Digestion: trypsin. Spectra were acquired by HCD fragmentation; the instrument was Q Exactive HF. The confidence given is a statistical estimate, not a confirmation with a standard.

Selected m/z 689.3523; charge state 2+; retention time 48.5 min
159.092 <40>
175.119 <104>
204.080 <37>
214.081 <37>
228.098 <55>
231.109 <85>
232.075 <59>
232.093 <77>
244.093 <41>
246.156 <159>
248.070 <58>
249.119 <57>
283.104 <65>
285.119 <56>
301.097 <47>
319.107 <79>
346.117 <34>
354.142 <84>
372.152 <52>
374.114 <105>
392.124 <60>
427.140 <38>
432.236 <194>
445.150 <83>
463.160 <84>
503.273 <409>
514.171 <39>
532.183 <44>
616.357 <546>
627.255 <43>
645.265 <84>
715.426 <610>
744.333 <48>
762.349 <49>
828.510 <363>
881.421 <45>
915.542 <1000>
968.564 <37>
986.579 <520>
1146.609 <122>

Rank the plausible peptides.
SGSC(+57.02)ASLVIAWAR (firm)

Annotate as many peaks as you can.
ion	m/z
imm. W	159.092
y1	175.119
C(+57.02)A-CO internal	204.080
b3-H2O	214.081
C(+57.02)A internal	232.075
b3	232.093
y2	246.156
SC(+57.02) internal	248.070
SC(+57.02)A-H2O internal	301.097
SC(+57.02)A internal	319.107
b4-H2O	374.114
b4	392.124
y3	432.236
b5-H2O	445.150
b5	463.160
y4	503.273
b6-H2O	532.183
y5	616.357
b7-H2O	645.265
y6	715.426
b8-H2O	744.333
b8	762.349
y7	828.510
y8	915.542
y9-H2O	968.564
y9	986.579
y10	1146.609

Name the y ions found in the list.
y1, y2, y3, y4, y5, y6, y7, y8, y9 and y10.

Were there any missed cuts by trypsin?
No missed sites.